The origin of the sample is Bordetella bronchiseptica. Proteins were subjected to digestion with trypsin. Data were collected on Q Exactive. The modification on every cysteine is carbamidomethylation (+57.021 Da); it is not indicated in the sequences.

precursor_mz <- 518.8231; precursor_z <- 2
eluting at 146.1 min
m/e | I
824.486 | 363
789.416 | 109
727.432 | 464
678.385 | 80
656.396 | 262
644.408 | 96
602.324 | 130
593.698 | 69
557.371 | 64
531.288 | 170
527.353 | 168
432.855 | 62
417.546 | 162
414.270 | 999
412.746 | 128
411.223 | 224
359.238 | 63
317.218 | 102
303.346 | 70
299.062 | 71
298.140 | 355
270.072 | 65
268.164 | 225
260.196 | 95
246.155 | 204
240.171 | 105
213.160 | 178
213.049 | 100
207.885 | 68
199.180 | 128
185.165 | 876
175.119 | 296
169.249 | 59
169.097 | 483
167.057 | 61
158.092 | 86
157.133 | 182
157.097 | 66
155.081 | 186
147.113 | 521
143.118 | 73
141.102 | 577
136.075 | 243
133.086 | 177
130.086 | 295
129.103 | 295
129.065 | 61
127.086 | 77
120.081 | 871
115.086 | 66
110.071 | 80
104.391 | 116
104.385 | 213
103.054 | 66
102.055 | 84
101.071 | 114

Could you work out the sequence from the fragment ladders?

The precursor ion at m/z 518.8231 carries charge 2+, so its neutral mass is 1035.632 Da.

Series: y; read from: C-terminus; start: water plus a proton (19.018):
y1 147.113: +128.095 = K
y2 260.196: +113.083 = L/I
y3 317.218: +57.022 = G
y4 414.270: +97.052 = P
y5 527.353: +113.083 = L/I
y6 656.396: +129.043 = E
y7 727.432: +71.036 = A
y8 824.486: +97.054 = P
From the last y ion to the whole peptide (MH+): 212.15 = a gap, perhaps L/I + V

From these steps alone: <212.15>PAELPGLK. Each L may be isoleucine.

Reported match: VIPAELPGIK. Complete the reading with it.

VI accounts for the 212.15 gap (calc. 212.152).
Peptide mass: 1035.633 Da (calculated).

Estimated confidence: 99%
Ion assignments:
- 102.055: E immonium
- 129.103: y(1)-H2O+
- 130.086: y(1)-NH3+
- 147.113: y(1)+
- 185.165: a(2)+
- 213.160: b(2)+
- 260.196: y(2)+
- 268.164: int. LPG
- 298.140: int. PAE
- 317.218: y(3)+
- 411.223: int. IPAE
- 412.746: y(8)++
- 414.270: y(4)+
- 527.353: y(5)+
- 656.396: y(6)+
- 727.432: y(7)+
- 824.486: y(8)+